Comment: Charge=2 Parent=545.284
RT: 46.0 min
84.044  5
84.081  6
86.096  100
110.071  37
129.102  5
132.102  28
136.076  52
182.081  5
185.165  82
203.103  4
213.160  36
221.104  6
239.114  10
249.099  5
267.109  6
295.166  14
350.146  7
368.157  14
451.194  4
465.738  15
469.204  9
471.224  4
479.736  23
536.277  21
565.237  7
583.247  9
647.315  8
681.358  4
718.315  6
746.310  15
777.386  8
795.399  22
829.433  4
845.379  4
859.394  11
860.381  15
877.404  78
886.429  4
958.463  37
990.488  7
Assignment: VITEHTNYL (prob. 0.99)
Mods: none
Calculated mass: 1088.5502 Da
Intensity explained: 88%
Bond coverage: 6 of 8
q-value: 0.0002
Protein: Serine/threonine-protein kinase ATR (ATR, Q13535)
Organism: Homo sapiens
Residues the ladder does not order: T3-E4, H5-T6
Interpreted peaks:
mz,ion
86.096,immonium L/I
185.165,a2
877.404,y7
136.076,immonium Y
110.071,immonium H
958.463,b8
213.160,b2
132.102,y1
479.736,b8++
795.399,b7
536.277,precursor-H2O++
860.381,y7-NH3
295.166,y2
368.157,int TEH
859.394,y7-H2O
239.114,int HT
469.204,int TEHT
647.315,y5
777.386,b7-H2O
990.488,y8
350.146,int TEH-H2O
221.104,int HT-H2O
267.109,int EH
84.044,immonium E-H2O
249.099,int EH-H2O
681.358,b6
471.224,b8-NH3++

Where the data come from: The biological material was derived from Homo sapiens. Recorded for this sample: run type: fraction series; strain: SK-N-MC expressing HLA-A*02:01; material: cells; health: Ewing sarcoma; treatment: interferon gamma; dose: 100 IU/mL; time: 24 h; extract: HLA class I peptides (bb7.2 immunoprecipitation); fraction: 6. The peptides under study were measured in the absence of a protease digestion step. Recorded with HCD fragmentation (instrument: Orbitrap Fusion).